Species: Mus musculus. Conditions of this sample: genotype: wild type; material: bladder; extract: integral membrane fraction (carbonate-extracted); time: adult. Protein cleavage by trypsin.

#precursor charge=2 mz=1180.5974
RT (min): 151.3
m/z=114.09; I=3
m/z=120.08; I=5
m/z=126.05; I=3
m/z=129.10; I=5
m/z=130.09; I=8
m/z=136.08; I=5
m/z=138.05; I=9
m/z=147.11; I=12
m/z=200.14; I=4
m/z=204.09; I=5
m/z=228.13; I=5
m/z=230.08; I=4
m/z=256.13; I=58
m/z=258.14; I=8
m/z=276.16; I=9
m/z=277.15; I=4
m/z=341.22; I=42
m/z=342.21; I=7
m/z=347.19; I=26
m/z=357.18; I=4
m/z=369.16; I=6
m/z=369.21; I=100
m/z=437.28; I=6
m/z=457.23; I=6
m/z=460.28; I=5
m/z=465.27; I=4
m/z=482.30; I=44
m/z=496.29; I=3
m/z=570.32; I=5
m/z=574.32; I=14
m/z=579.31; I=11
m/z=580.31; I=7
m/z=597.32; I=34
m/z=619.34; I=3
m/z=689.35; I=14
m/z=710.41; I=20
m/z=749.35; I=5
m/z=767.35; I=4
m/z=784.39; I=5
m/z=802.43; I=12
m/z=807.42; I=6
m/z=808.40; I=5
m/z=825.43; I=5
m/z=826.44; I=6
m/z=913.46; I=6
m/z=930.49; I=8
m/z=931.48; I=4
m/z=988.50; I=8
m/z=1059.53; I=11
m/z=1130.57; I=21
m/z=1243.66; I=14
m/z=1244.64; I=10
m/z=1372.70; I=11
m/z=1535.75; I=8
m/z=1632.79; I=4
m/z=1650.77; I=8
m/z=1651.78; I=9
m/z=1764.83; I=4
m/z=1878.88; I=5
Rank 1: (fo)-LNLLDLDYELAEQLDNIAEK, fair
Fragment assignments:
y1	147.11
y2	276.16
y3	347.19
y4	460.28
y5	574.32
y6	689.35
y7	802.43
y8	930.49
y9	1059.53
y10	1130.57
y11	1243.66
y12	1372.70
y13	1535.75
y14	1650.77
y16	1878.88
b2	256.13
b3	369.21
b4	482.30
b5	597.32
b6	710.41
b7	825.43
b8	988.50
y1-H2O	129.10
y1-NH3	130.09
y2-H2O	258.14
y8-NH3	913.46
y14-H2O	1632.79
b4-NH3	465.27
b5-H2O	579.31
b5-NH3	580.31
b7-H2O	807.42
b7-NH3	808.40
a1	114.09
a2	228.13
a3	341.22
internal DN	230.08
internal QLD	357.18
internal LDLD	457.23
immonium Y	136.08
y14 M+1	1651.78